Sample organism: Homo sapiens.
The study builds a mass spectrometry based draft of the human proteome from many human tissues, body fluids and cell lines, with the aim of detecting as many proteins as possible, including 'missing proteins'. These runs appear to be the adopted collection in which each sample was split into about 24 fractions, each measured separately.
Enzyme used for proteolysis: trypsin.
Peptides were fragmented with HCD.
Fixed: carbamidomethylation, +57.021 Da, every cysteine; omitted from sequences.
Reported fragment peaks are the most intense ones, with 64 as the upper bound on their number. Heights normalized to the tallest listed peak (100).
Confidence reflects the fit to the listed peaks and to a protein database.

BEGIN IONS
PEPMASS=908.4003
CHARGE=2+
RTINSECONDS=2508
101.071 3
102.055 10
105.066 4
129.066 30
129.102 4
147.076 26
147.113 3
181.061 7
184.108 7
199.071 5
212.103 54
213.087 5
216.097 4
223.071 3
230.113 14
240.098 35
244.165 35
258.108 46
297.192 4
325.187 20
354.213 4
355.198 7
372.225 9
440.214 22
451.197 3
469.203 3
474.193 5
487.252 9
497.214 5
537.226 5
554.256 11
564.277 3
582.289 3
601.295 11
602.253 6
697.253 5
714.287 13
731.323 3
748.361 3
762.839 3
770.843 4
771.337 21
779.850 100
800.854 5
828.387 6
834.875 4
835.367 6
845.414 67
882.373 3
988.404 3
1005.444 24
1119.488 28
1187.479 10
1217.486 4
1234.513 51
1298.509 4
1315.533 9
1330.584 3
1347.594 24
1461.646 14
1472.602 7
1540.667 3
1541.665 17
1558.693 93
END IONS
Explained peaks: 147.113 (y1), 244.165 (y2), 372.225 (y3), 487.252 (y4), 601.295 (y5), 748.361 (y6), 845.414 (y7), 1005.444 (y8), 1119.488 (y9), 1234.513 (y10), 1347.594 (y11), 1461.646 (y12), 731.323 (y12++), 1558.693 (y13), 779.850 (y13++), 258.108 (b2), 469.203 (b4), 582.289 (b5), 129.102 (y1-H2O), 354.213 (y3-H2O), 355.198 (y3-NH3), 828.387 (y7-NH3), 1217.486 (y10-NH3), 1541.665 (y13-NH3), 770.843 (y13-H2O++), 771.337 (y13-NH3++), 834.875 (y14-H2O++), 835.367 (y14-NH3++), 240.098 (b2-H2O), 451.197 (b4-H2O), 564.277 (b5-H2O), 102.055 (a1), 230.113 (a2), 184.108 (internal PN-CO), 212.103 (internal PN), 325.187 (internal PNL), 440.214 (internal PNLD), 554.256 (internal PNLDN), 602.253 (internal PFNDQ), 714.287 (internal PNLDNC), 101.071 (imm. Q)
Leading candidate: [Acetyl]-SQPNLDNCPFNDQPK
Confidence in the match: confident
Could also be: none found
PTMs: acetylation on the N-terminus; Formula: C76H114N22O28S; Calculated mass: 1814.7894 Da; Explained intensity: 83%; Taxon: Homo sapiens; Observed mass: 1814.786 Da